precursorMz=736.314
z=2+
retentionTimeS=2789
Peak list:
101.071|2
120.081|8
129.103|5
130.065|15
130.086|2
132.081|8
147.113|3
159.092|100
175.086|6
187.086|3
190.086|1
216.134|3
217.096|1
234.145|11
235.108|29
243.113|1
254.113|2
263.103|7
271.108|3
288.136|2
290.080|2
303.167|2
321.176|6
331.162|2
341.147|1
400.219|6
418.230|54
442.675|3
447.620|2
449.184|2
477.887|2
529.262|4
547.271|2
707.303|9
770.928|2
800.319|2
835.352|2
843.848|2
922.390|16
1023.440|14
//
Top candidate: DFWTSQC[Carbamidomethyl]EPSSK (0.99)
Modified residues: carbamidomethylation on C7 | Bond coverage: 10 of 11 | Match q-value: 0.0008 | Neutral mass: 1470.613 Da | Residues the ladder does not order: D1-F2
Annotated peaks: 147.11 y1; 234.15 y2; 321.18 y3; 418.23 y4; 547.27 y5; 707.30 y6; 835.35 y7; 922.39 y8; 1023.44 y9; 263.10 b2; 449.18 b3; 129.10 y1-H2O; 130.09 y1-NH3; 216.13 y2-H2O; 303.17 y3-H2O; 400.22 y4-H2O; 529.26 y5-H2O; 235.11 a2; 288.14 int WT; 290.08 int C[Carbamidomethyl]E; 101.07 Imm-Q; 120.08 Imm-F; 159.09 Imm-W

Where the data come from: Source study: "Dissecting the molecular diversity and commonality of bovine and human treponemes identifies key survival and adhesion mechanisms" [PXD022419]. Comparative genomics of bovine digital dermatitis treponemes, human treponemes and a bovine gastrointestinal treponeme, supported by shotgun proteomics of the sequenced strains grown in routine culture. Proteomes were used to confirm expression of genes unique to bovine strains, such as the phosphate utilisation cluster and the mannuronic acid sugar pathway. Conditions of this sample: material: cell pellet. Proteins were proteolysed with trypsin. Spectrometer: Q Exactive.